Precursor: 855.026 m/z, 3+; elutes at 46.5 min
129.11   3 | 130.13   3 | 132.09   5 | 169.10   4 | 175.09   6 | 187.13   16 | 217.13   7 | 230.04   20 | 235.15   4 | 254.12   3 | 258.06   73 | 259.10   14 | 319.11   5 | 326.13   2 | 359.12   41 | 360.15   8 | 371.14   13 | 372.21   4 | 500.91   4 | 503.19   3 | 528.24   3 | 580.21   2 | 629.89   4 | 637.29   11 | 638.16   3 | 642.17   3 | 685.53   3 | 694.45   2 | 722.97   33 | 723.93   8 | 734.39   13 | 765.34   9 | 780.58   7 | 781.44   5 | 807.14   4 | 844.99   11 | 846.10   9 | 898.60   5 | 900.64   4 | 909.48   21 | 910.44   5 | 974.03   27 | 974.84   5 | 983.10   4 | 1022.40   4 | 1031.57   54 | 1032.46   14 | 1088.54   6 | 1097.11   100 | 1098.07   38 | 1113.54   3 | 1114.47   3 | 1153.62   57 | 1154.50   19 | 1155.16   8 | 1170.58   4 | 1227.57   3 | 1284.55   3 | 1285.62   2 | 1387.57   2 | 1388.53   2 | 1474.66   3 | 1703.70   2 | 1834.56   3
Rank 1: AWIMDEEEDGEEEGAGGRQDPSR, 99%
Formula: C103H155N31O44S
Calculated monoisotopic mass: 2562.0565 Da
Share of listed intensity explained: 64%
Cleavages seen: 13 of 22
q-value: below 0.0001
Protein: Potassium/sodium hyperpolarization-activated cyclic nucleotide-gated channel 4 (Hcn4, O70507)
Residues: 23-45
Taxon: Mus musculus
Observed mass: 2562.056 Da
Order taken from the database: A1-W2, G14-D20, P21-S22
Annotated peaks: 175.09 = y1 | 359.12 = y3 | 500.91 = y10(2+) | 629.89 = y12(2+) | 1387.57 = y13 | 694.45 = y13(2+) | 722.97 = y14(2+) | 780.58 = y15(2+) | 844.99 = y16(2+) | 909.48 = y17(2+) | 974.03 = y18(2+) | 1031.57 = y19(2+) | 1097.11 = y20(2+) | 1153.62 = y21(2+) | 258.06 = b2 | 371.14 = b3 | 1022.40 = y19-H2O(2+) | 230.04 = a2 | 360.15 = y3 iso1 | 372.21 = b3 iso1 | 1388.53 = y13 iso1

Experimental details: Taxon: Mus musculus. Experimental condition: strain: Swiss; material: brain synaptic membrane fraction; time: postnatal day 15. Proteolytic enzyme: trypsin. Instrument = Orbitrap Fusion; fragmentation = HCD. Fragments were measured at unit resolution, so match them within 0.5 m/z.